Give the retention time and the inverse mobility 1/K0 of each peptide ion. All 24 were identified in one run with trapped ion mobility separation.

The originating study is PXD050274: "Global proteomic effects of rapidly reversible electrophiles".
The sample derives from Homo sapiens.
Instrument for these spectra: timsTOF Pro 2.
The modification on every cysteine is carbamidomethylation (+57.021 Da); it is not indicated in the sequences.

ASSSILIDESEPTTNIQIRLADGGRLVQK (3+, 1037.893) RT 36.3 min; 1/K0 = 1.156
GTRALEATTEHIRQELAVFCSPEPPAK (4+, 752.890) RT 38.2 min; 1/K0 = 0.911
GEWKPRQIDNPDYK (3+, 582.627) RT 21.9 min; 1/K0 = 0.832
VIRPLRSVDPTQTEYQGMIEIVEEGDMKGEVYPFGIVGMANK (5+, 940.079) RT 45.9 min; 1/K0 = 1.112
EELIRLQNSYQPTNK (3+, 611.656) RT 27.9 min; 1/K0 = 0.820
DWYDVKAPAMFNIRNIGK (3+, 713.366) RT 39.9 min; 1/K0 = 0.955
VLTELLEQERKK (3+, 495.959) RT 26.4 min; 1/K0 = 0.750
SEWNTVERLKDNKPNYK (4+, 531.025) RT 24.4 min; 1/K0 = 0.819
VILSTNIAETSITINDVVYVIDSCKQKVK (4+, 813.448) RT 47.3 min; 1/K0 = 0.997
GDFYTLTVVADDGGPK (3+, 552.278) RT 33.1 min; 1/K0 = 0.813
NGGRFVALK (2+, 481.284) RT 21.0 min; 1/K0 = 0.812
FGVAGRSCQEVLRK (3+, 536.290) RT 21.1 min; 1/K0 = 0.818
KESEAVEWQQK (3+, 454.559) RT 19.6 min; 1/K0 = 0.745
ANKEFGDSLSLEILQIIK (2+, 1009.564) RT 48.4 min; 1/K0 = 1.189
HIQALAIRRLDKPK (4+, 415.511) RT 20.7 min; 1/K0 = 0.739
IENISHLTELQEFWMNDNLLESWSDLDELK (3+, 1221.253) RT 55.1 min; 1/K0 = 1.108
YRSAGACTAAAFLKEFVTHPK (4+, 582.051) RT 36.8 min; 1/K0 = 0.819
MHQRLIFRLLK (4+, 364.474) RT 28.2 min; 1/K0 = 0.708
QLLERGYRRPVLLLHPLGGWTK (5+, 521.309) RT 32.8 min; 1/K0 = 0.871
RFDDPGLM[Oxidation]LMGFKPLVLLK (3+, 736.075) RT 45.7 min; 1/K0 = 1.041
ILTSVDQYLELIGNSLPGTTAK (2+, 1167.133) RT 51.4 min; 1/K0 = 1.256
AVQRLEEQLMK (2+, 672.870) RT 25.9 min; 1/K0 = 0.981
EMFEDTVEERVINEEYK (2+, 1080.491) RT 34.9 min; 1/K0 = 1.201
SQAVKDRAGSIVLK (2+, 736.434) RT 20.2 min; 1/K0 = 0.993